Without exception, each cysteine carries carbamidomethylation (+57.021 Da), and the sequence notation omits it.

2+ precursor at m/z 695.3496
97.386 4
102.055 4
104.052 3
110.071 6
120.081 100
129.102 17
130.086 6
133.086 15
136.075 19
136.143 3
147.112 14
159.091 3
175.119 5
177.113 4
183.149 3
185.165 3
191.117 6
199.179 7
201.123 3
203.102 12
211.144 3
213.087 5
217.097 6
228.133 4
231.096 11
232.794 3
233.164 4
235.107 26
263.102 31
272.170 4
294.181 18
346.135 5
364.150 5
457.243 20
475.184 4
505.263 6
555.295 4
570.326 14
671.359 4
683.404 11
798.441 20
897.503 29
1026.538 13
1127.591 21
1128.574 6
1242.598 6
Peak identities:
147.112,y1 +K
294.181,y2 +F
457.243,y3 +Y
570.326,y4 +L
683.404,y5 +L
798.441,y6 +D
897.503,y7 +V
1026.538,y8 +E
1127.591,y9 +T
263.102,b2 +FD
364.150,b3 +T
129.102,y1-H2O
130.086,y1-NH3
505.263,y8-NH3++
555.295,y9-H2O++
346.135,b3-H2O
475.184,b4-H2O
235.107,a2
203.102,internal TE-CO
213.087,internal TE-H2O
231.096,internal TE
102.055,imm E
120.081,imm F
136.075,imm Y
Peptide candidates:
* FDTEVDLLYFK	very high
Modifications: none
Elemental formula: C67H96N12O20
Share of listed intensity explained: 79%
Bond coverage: 9 of 10
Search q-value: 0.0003
Order not fixed by the main ion series: F1-D2

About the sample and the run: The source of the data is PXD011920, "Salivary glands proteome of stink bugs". Sample details: material: salivary glands (mature females); extract: soluble protein, trypsin digest. Peptides were produced with trypsin as the protease. The instrument in this experiment was Q Exactive Plus.